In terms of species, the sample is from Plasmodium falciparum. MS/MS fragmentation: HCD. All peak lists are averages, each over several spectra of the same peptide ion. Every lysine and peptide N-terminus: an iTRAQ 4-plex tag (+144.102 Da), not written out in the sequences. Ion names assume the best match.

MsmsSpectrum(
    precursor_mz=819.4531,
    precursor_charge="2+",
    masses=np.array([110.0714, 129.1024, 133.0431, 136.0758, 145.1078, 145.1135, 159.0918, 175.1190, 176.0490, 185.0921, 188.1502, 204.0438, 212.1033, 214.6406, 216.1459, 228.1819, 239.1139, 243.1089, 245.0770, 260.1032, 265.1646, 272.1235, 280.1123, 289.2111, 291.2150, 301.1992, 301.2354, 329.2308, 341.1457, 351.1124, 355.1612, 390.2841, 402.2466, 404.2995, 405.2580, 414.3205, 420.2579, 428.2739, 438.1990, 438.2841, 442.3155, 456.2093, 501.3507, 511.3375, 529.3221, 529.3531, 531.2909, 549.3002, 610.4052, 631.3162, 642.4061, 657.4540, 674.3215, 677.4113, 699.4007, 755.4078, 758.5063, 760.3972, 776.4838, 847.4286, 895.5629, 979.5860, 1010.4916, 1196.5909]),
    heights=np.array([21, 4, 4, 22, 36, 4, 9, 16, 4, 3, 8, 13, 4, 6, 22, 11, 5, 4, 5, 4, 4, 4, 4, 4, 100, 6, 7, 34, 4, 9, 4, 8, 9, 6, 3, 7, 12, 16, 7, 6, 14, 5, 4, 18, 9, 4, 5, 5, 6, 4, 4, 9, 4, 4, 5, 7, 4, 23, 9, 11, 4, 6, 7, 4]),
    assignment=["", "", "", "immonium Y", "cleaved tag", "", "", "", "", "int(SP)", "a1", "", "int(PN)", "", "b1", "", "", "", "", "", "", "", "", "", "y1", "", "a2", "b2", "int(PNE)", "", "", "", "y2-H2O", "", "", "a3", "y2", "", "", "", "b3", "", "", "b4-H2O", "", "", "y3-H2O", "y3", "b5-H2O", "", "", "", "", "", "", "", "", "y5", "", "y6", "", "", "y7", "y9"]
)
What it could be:
  ALISVYSPNEEK (0.99)
PTMs: only the fixed ones | Theoretical neutral mass: 1636.8916 Da | Explained intensity: 57% | Cleavages seen: 9 of 11